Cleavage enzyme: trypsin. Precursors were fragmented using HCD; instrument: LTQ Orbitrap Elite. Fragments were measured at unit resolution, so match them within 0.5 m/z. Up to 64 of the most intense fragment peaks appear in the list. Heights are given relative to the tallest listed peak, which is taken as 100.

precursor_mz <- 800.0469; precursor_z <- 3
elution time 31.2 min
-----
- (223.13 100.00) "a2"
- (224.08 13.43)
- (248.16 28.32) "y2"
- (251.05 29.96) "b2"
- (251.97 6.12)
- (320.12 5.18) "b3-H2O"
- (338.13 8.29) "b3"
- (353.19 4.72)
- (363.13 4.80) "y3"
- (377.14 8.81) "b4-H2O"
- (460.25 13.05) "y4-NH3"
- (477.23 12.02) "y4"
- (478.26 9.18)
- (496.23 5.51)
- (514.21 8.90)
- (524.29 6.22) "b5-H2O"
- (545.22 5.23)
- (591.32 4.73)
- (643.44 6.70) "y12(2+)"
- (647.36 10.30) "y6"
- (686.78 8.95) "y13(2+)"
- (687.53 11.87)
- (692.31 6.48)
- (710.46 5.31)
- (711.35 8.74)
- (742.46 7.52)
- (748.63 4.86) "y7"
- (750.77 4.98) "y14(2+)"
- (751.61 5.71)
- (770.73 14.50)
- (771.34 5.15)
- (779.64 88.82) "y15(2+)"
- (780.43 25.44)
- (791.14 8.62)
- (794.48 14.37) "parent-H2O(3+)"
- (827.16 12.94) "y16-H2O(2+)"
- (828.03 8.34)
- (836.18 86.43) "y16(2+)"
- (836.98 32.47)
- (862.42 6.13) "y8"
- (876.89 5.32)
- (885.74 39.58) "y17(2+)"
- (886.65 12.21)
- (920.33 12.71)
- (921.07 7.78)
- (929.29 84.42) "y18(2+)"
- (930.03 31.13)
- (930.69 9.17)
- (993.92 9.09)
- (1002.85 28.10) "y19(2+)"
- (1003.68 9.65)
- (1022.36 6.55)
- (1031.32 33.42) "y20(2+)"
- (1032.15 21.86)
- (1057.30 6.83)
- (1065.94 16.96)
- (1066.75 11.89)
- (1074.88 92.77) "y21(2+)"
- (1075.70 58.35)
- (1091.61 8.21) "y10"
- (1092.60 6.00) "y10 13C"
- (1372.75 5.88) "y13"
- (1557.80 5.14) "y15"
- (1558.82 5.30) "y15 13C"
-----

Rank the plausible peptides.
SYSGFSVLGQSGHTQNTGINDTK (0.99)

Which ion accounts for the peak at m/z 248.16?
m/z 248.16 is due to y2, that is, the last 2 residues (TK), charge 1+.

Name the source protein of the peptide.
Type IV pilus assembly protein PilO (Ccel_2406, B8I5K0, Ruminiclostridium cellulolyticum), residues 285 to 307.

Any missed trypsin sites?
No.